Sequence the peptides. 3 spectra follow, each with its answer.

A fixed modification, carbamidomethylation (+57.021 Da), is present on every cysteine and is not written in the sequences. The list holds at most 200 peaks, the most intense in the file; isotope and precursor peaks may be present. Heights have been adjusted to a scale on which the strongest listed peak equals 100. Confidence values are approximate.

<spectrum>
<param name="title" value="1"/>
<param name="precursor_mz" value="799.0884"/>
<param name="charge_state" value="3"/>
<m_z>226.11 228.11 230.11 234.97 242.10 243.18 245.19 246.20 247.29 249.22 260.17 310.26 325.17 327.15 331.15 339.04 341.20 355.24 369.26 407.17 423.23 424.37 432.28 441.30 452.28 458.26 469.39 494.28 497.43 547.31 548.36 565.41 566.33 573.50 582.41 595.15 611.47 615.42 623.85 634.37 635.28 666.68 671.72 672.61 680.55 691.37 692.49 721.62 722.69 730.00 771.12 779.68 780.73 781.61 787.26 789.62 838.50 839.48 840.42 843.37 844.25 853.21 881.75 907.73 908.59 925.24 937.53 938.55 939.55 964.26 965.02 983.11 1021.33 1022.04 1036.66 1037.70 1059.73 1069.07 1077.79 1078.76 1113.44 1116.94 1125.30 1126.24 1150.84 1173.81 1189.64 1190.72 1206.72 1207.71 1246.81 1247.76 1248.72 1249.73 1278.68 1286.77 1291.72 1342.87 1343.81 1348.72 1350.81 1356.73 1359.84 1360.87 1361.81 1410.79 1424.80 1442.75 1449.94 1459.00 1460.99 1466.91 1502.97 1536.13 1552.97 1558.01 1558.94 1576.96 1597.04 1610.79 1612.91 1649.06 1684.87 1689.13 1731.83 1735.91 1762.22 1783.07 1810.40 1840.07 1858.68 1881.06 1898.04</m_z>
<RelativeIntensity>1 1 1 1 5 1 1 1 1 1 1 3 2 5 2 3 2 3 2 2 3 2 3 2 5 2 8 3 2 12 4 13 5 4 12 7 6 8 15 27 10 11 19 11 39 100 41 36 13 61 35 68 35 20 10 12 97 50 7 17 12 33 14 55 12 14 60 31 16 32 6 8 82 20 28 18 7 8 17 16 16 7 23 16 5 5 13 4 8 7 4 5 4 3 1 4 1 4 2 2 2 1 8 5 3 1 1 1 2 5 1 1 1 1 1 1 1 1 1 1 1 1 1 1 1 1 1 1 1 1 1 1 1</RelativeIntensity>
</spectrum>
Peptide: GIALNLENENVGIVVFGSDTAIK and a sodium ion in place of a proton (+21.982 Da), position not fixed by the fragments
Estimated probability: 0.90
Could also be: n/a
Fragment annotation: [(242.10, "b3"), (331.15, "y3"), (355.24, "b4"), (432.28, "y4"), (441.30, "a5"), (452.28, "b5-NH3"), (547.31, "y5"), (548.36, "y5 M+1"), (565.41, "b6-NH3"), (582.41, "b6"), (623.85, "b12(2+)"), (634.37, "y6"), (635.28, "y6 M+1"), (680.55, "b13(2+)"), (691.37, "y7"), (692.49, "y7 M+1"), (730.00, "b14(2+)"), (779.68, "b15(2+)"), (838.50, "y8"), (839.48, "y8 M+1"), (843.37, "y16(2+)"), (853.21, "b16(2+)"), (881.75, "b17(2+)"), (907.73, "y17(2+)"), (925.24, "b18(2+)"), (937.53, "y9"), (938.55, "y9 M+1"), (964.26, "y18(2+)"), (1021.33, "y19(2+)"), (1036.66, "y10"), (1037.70, "y10 M+1"), (1059.73, "b21-H2O(2+)"), (1077.79, "y20(2+)"), (1113.44, "y21(2+)"), (1125.30, "b22(2+)"), (1189.64, "b11"), (1190.72, "b11 M+1"), (1206.72, "y12"), (1207.71, "y12 M+1"), (1359.84, "b13"), (1360.87, "b13 M+1"), (1684.87, "y16")]

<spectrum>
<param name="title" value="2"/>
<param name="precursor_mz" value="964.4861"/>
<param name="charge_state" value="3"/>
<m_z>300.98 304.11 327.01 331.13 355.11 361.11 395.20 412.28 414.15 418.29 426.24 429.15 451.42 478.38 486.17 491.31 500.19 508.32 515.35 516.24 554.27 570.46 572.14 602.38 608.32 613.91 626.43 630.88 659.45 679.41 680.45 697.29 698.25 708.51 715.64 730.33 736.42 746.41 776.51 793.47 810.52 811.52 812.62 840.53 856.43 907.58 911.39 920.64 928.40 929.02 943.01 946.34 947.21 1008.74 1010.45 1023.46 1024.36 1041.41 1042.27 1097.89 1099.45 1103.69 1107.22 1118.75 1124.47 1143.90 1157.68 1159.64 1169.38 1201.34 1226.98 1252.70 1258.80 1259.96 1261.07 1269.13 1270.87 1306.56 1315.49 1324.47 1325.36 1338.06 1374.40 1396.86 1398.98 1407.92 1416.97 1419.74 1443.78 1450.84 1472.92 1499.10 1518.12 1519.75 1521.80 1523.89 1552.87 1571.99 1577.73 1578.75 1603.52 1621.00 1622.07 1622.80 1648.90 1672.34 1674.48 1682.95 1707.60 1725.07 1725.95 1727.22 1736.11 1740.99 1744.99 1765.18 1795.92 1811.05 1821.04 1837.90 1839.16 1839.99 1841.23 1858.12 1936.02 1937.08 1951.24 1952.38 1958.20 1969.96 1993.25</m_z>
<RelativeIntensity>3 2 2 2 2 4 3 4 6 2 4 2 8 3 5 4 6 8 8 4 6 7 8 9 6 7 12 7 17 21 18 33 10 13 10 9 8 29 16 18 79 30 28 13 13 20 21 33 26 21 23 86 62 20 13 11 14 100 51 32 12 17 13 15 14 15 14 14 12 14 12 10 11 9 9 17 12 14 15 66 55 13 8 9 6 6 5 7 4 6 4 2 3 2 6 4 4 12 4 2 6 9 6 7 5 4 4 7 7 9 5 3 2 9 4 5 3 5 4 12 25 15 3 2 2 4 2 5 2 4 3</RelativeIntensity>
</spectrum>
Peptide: ENPVDAALPLSEDVAVIM[+15.9949]YTSGSTGLPK selected as M+1
Estimated probability: 0.99
Could also be: n/a
Fragment annotation: [(515.35, "y5"), (602.38, "y6"), (608.32, "b6-H2O"), (626.43, "b6"), (659.45, "y7"), (679.41, "b7-H2O"), (697.29, "b7"), (698.25, "b7 M+1"), (746.41, "y8"), (793.47, "b8-NH3"), (810.52, "b8"), (811.52, "b8 M+1"), (907.58, "b9"), (1010.45, "y10"), (1041.41, "y20(2+)"), (1097.89, "y21(2+)"), (1157.68, "y11"), (1159.64, "y23-H2O(2+)"), (1252.70, "y12-H2O"), (1258.80, "b25-H2O(2+)"), (1270.87, "y12"), (1315.49, "b26-H2O(2+) or y26-H2O(2+)"), (1324.47, "y26(2+) or b26(2+)"), (1450.84, "b14"), (1521.80, "b15"), (1621.00, "b16"), (1622.07, "b16 M+1")]

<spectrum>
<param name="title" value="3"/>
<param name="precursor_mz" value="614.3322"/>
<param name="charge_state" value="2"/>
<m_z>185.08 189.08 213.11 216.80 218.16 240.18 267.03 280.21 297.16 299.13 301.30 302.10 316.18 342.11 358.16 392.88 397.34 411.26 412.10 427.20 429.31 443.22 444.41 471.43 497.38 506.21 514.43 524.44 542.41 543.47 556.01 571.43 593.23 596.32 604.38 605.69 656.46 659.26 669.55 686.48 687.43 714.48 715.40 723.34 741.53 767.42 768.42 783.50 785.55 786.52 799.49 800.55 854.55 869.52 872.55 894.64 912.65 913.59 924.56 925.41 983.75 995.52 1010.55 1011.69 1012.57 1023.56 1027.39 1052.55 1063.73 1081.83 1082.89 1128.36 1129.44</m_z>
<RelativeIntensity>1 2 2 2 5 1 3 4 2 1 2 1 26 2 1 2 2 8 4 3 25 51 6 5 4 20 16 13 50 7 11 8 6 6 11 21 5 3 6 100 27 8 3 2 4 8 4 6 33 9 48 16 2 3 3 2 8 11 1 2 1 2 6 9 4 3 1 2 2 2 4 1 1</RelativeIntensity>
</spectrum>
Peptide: SEVLLN[+0.9840]GAPQAK
Estimated probability: 0.95
Could also be: n/a
Fragment annotation: [(218.16, "y2"), (316.18, "b3"), (411.26, "b4-H2O"), (429.31, "b4"), (443.22, "y4"), (444.41, "y4 M+1"), (497.38, "y5-NH3"), (514.43, "y5"), (524.44, "b5-H2O"), (542.41, "b5"), (543.47, "b5 M+1"), (571.43, "y6"), (605.69, "prec-H2O(2+)"), (686.48, "y7"), (687.43, "y7 M+1"), (714.48, "b7"), (715.40, "b7 M+1"), (767.42, "b8-H2O"), (785.55, "b8"), (786.52, "b8 M+1"), (799.49, "y8"), (800.55, "y8 M+1"), (854.55, "a9"), (912.65, "y9"), (1010.55, "b10"), (1011.69, "y10"), (1012.57, "y10 M+1")]

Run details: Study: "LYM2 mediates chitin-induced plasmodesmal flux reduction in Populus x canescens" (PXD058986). The sample under study is from Populus tremula x Populus alba. The study asks whether poplar LYM2 paralogs and PcLYM2-2 splice variants are made as proteins and bind chitin. Leaf protein extracts of soil-grown grey poplar were enriched on chitin magnetic beads, and the pull-downs were separated by SDS-PAGE, digested in-gel and analysed by LC-MS/MS; there is no control group. Protease used: trypsin. Tandem mass spectra were obtained on LTQ Orbitrap Velos. Fragments were measured at unit resolution, so match them within 0.5 m/z.